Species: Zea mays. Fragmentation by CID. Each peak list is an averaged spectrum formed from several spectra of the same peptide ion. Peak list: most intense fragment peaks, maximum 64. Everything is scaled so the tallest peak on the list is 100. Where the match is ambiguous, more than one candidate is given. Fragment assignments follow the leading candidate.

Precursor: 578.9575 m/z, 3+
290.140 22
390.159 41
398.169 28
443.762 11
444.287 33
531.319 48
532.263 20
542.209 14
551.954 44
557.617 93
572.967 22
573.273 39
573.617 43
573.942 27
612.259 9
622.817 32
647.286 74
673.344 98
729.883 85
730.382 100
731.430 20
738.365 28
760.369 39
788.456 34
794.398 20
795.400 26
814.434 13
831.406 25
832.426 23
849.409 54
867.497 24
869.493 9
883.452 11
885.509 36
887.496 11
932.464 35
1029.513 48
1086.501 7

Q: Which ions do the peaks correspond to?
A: 290.140: y2+ +DR | 532.263: y4+ +EI | 647.286: y5+ +D | 760.369: y6+ +L | 831.406: y7+ +A | 932.464: y8+ +T | 1029.513: y9+ +P | 622.817: y11++ +SK | 673.344: y12++ +T | 729.883: y13++ +I | 794.398: y14++ +E | 390.159: b3+ +M[+15.9949]EI | 557.617: prec-CH4SO+++ | 573.273: prec-NH3+++ | 573.617: prec-NH3+++ iso1 | 573.942: prec-NH3+++ iso2 | 730.382: y13++ iso1

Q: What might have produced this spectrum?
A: {"M[+15.9949]EITSKPTALDEIDR": "99%"}

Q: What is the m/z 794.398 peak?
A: The peak at m/z 794.398 is the ion y14++, which here means the last 14 residues (EITSKPTALDEIDR), charge 2+.